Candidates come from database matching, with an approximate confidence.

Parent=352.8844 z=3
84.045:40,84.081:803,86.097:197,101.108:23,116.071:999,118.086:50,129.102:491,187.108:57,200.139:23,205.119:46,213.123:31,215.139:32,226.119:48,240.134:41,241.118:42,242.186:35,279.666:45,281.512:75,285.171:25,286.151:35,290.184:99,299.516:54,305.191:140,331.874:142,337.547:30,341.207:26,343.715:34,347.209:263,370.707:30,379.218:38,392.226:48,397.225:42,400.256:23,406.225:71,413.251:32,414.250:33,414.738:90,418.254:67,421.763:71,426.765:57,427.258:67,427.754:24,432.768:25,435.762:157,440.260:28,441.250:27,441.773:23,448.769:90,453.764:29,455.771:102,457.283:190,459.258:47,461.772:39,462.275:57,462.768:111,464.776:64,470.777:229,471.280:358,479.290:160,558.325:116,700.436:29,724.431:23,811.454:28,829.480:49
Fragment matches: 118.086 = y1 +V, 205.119 = y2 +S, 558.325 = y5 +PQK, 279.666 = y5²⁺, 343.715 = y6²⁺ +K, 400.256 = y7²⁺ +L, 464.776 = y8²⁺ +E, 724.431 = b6, 426.765 = b7²⁺ +K, 187.108 = y2-H2O, 455.771 = y8-H2O²⁺, 240.134 = b2-H2O, 241.118 = b2-NH3, 418.254 = b7-NH3²⁺, 461.772 = b8-NH3²⁺, 101.108 = a1, 347.209 = parent-NH3³⁺, 84.045 = immonium E-H2O, 84.081 = immonium K-NH3, 86.097 = immonium L/I
Call: KELKPQKSV, confident
Elemental formula: C47H85N13O14 | Theoretical neutral mass: 1055.6339 Da | Precursor mass error: -2.4 ppm | Matched intensity: 32% | Protein match: DNA topoisomerase 2-alpha (TOP2A, P11388) | Location: 1367-1375 | Order not fixed by the main ion series: P5-Q6

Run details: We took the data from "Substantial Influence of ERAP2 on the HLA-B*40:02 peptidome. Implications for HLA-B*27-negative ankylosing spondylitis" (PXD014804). Sample species: Homo sapiens. Recorded for this sample: strain: HMy2.C1R transfected with HLA-B*40:02; material: B lymphoblastoid cells; extract: HLA class I-bound peptides (W6/32 immunoaffinity, acid elution). Proteolytic digestion was not part of the sample preparation. Data were collected with HCD fragmentation on Q Exactive.